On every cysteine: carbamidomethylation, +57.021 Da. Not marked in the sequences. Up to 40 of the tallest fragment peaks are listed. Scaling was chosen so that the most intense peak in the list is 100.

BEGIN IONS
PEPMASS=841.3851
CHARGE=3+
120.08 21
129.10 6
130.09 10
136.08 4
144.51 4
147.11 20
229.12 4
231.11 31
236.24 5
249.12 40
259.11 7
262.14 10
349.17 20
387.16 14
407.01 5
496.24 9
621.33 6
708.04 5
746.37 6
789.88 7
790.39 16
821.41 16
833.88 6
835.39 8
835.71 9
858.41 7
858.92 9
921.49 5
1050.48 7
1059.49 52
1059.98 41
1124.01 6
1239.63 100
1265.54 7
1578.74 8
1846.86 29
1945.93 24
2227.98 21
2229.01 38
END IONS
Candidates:
1) EFQGDVMHSHDYRVPEVFSDK (firm, 99%)
Monoisotopic mass: 2521.1332 Da
Cleavages seen: 12 of 20
Precursor neutral mass: 2521.133 Da
Residues the ladder does not order: E1-Q3, G4-D5, H10-D11, Y12-V14, P15-V17
Peak assignments: 147.11 -> y1, 262.14 -> y2, 349.17 -> y3, 496.24 -> y4, 821.41 -> y7, 1239.63 -> y10, 746.37 -> y12 2+, 1578.74 -> y13, 789.88 -> y13 2+, 858.41 -> y14 2+, 1846.86 -> y15, 1945.93 -> y16, 1059.49 -> y18 2+, 129.10 -> y1-H2O, 130.09 -> y1-NH3, 1050.48 -> y18-H2O 2+, 2227.98 -> y19-H2O, 2229.01 -> y19-NH3, 259.11 -> b2-H2O, 387.16 -> b3-H2O, 249.12 -> a2, 835.39 -> p-H2O 3+, 835.71 -> p-NH3 3+, 120.08 -> F immonium, 136.08 -> Y immonium

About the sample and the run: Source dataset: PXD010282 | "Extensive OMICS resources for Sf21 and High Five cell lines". Species listed for the study: Spodoptera frugiperda and Trichoplusia ni. Experimental condition: strain: High Five; material: cells; extract: tryptic peptides, high pH reversed-phase prefractionated; method: MaxQuant Andromeda peak list, HCD FTMS. Proteins were digested with trypsin. Fragments with a clear isotope pattern were recalculated as singly charged ions.